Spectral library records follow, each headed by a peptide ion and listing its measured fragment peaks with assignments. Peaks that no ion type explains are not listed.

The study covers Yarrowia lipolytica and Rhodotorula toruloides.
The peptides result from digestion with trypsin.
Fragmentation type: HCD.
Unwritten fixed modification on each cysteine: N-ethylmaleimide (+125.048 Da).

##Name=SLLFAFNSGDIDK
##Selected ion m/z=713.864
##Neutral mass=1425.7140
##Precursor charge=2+
   ProductMz     Relative          Ion
    1226.602          270          y11
    1113.520          999          y10
     966.450          863           y9
     895.413          584           y8
     748.346          232           y7
     704.850           70      p-H2O^2
     634.296           93           y6
     616.294           55       y6-H2O
     613.812           63        y11^2
     557.261           59        y10^2
     547.268           90           y5
     532.314          102           b5
     461.279           51           b4
     314.207          349           b3
     286.139          601 internal GDI
     201.122          549           b2
     173.128          351           a2
     120.080           64   F immonium
Probability: 0.99

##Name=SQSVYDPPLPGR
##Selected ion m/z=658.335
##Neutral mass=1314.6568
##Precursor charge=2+
   ProductMz     Relative          Ion
    1100.581          199          y10
    1013.556          110           y9
     996.509           83       y9-NH3
     987.478           45           b9
     914.477          142           y8
     751.413           72           y7
     734.372           34       y7-NH3
     636.387          999           y6
     539.326           29           y5
     498.759           94     y9-NH3^2
     402.198           24           b4
     384.190          105       b4-H2O
     378.165           21 internal VYD
     329.194          157           y3
     318.694           44         y6^2
     303.131           83           b3
     285.120          150       b3-H2O
     216.098          205           b2
     199.072           20       b2-NH3
     187.109           28  internal SV
     175.119           71           y1
     136.076           26   Y immonium
Probability: 0.99

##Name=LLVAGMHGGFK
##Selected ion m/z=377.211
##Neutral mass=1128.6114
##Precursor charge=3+
   ProductMz     Relative          Ion
     804.381          999           y8
     733.344          823           y7
     545.282          380           y5
     452.228          139         y9^2
     408.223          310           y4
     402.695          649         y8^2
     397.165           81 internal AGMH
     367.176          260         y7^2
     338.665           65         y6^2
     326.128           48 internal GMH
     273.145          159         y5^2
     228.134           92 internal VAG
     227.175          215           b2
     199.180          836           a2
     147.112          164           y1
     130.086          117       y1-NH3
     129.102          113       y1-H2O
     120.080          132   F immonium
     110.071          153   H immonium
Probability: 0.99

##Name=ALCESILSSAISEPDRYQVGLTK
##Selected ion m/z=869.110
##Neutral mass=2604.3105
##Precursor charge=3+
   ProductMz     Relative          Ion
    1392.705           62          y12
    1211.101          638        y21^2
    1176.636           88          y10
    1097.072          348        y20^2
    1088.061           46    y20-H2O^2
    1032.549          679        y19^2
     989.034          349        y18^2
     932.492          999        y17^2
     875.952          719        y16^2
     832.433          247        y15^2
     807.740           70        y21^3
     788.917          107        y14^2
     753.399           53        y13^2
     724.331           58       b6-H2O
     696.864           55        y12^2
     629.259           31           b5
     517.334           41           y5
     471.187           29 internal LCE
     445.138           88 internal CES
     427.127           61 internal CES-H2O
     418.264           49           y4
     413.185           94           b3
     358.106          112  internal CE
     330.112           73 internal CE-CO
     248.160           35           y2
     185.127          100           b2
     157.132          173           a2
     129.101           22       y1-H2O
Probability: 0.99

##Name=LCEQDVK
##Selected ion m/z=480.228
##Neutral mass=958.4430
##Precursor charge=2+
   ProductMz     Relative          Ion
     846.364          999           y6
     829.342           17       y6-NH3
     828.354           21       y6-H2O
     714.276           46           b5
     618.308          613           y5
     601.191          130 internal CEQD
     600.298          107       y5-H2O
     489.266           84           y4
     486.165           26 internal CEQ
     472.237           24       y4-NH3
     471.253           19       y4-H2O
     471.191           20           b3
     423.686           71         y6^2
     373.134           50 internal EQD
     361.207           56           y3
     358.106           50  internal CE
     355.124           80 internal EQD-H2O
     342.147          132           b2
     330.111           19 internal CE-CO
     314.152          334           a2
     258.107           11  internal EQ
     246.180          260           y2
     244.092           16  internal QD
     240.097           25 internal EQ-H2O
     228.170           21       y2-H2O
     147.112          103           y1
     130.085           36       y1-NH3
     129.101           61       y1-H2O
Probability: 0.99

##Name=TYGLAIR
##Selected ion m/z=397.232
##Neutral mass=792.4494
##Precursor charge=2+
   ProductMz     Relative          Ion
     692.408          110           y6
     529.345          999           y5
     512.317           14       y5-NH3
     472.323           63           y4
     359.239           76           y3
     346.708           18         y6^2
     342.212           22       y3-NH3
     322.139           34           b3
     304.129           11       b3-H2O
     288.202           14           y2
     271.175           31       y2-NH3
     265.118           59           b2
     242.149           44 internal GLA
     237.122          804           a2
     221.092           14  internal YG
     193.096           42 internal YG-CO
     175.118           80           y1
     171.112           12  internal GL
     158.092           16       y1-NH3
     143.117           11 internal GL-CO
     136.075          123   Y immonium
     112.086           13 R-NH3 immonium
Probability: 0.99